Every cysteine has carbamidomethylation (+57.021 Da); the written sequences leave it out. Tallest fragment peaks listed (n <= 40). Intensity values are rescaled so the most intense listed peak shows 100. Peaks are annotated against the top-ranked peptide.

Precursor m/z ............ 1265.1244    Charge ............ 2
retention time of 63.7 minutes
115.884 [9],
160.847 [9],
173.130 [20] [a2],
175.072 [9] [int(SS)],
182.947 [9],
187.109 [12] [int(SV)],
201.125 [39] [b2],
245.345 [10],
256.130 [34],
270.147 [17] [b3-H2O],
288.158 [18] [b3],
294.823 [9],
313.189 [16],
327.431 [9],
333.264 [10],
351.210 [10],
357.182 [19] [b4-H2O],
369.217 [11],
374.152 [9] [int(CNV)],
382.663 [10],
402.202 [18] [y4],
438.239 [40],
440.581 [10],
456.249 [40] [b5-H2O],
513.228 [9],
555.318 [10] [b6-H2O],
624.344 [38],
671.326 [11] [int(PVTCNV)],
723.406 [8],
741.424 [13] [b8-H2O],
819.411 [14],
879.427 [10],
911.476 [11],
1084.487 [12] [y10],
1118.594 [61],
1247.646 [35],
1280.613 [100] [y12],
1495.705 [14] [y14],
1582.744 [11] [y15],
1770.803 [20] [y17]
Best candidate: SLSSVVSVTSSSQPVTCNVAHPATN
P(correct): 90%
Mods: only the fixed ones
Calculated monoisotopic mass: 2528.2177 Da
Precursor mass error: +6.5 ppm
Matched intensity: 51%
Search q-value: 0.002
Peptide ends: one end was not made by the enzyme
Residues the ladder does not order: S1-L2, S4-V8, T9-S10, S12-Q13, P14-V15, T16-H21, P22-N25

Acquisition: The analysed material came from Oryctolagus sp. 'Rabbit_OD'. Recorded for this sample: material: purified SUMO-remnant antibody; treatment: cross-linked with NQTGG peptide (DSS). Digestion was done with chymotrypsin.